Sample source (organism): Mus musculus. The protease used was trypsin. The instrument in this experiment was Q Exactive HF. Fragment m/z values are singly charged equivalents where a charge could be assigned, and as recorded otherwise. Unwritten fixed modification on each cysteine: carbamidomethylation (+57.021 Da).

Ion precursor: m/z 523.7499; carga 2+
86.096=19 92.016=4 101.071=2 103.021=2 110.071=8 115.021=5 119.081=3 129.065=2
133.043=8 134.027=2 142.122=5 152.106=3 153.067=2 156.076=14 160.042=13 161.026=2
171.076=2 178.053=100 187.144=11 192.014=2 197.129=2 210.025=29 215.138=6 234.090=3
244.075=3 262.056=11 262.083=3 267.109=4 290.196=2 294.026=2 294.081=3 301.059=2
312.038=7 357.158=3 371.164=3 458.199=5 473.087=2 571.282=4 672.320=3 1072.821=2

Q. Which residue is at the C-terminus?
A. H = histidine.

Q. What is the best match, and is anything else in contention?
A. LTCTLSSQH, probability 99%

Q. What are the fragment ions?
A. 156.076 -> y1, 371.164 -> y3, 458.199 -> y4, 571.282 -> y5, 215.138 -> b2, 267.109 -> y2-17, 197.129 -> b2-18, 357.158 -> b3-18, 187.144 -> a2, 86.096 -> immonium L/I, 101.071 -> immonium Q, 110.071 -> immonium H, 133.043 -> immonium C(cam)

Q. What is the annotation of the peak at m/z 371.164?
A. That's y3 at m/z 371.164, in other words the last 3 residues (SQH), charge 1+.

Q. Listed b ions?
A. b2.